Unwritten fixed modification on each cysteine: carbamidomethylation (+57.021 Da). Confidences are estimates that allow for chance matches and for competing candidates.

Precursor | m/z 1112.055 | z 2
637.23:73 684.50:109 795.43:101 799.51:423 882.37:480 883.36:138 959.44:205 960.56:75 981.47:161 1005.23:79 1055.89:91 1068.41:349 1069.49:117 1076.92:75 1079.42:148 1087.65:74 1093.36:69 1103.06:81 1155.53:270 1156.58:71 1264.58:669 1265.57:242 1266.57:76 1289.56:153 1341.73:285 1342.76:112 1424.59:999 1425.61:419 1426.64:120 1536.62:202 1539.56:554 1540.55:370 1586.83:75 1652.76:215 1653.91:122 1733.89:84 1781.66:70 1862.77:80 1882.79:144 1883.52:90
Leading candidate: IKVTEIDCPVSVSSAFEGER
Confidence: 99%
PTMs: only the fixed ones | Explained intensity: 87%
Matched peaks: 637.23 (y5), 684.50 (b6), 795.43 (y7), 799.51 (b7), 882.37 (y8), 883.36 (y8 iso1), 959.44 (b8), 960.56 (b8 iso1), 981.47 (y9), 1055.89 (y19 2+), 1068.41 (y10), 1069.49 (y10 iso1), 1103.06 (precursor-H2O 2+), 1155.53 (b10), 1156.58 (b10 iso1), 1264.58 (y12), 1265.57 (y12 iso1), 1341.73 (b12), 1342.76 (b12 iso1), 1424.59 (y13), 1425.61 (y13 iso1), 1539.56 (y14), 1540.55 (y14 iso1), 1586.83 (b15), 1652.76 (y15), 1653.91 (y15 iso1), 1733.89 (b16), 1781.66 (y16), 1862.77 (b17), 1882.79 (y17)

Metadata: Species sampled: Eubacterium limosum. The sample: strain: ATCC 8486; genome: CP019962.1; material: cells; treatment: gamma-butyrobetaine as growth substrate; dose: 50 mM; medium: defined anaerobic low salt medium. Protease used: trypsin. Instrument for these spectra: Orbitrap Fusion. Fragment m/z values are accurate only to about 0.5.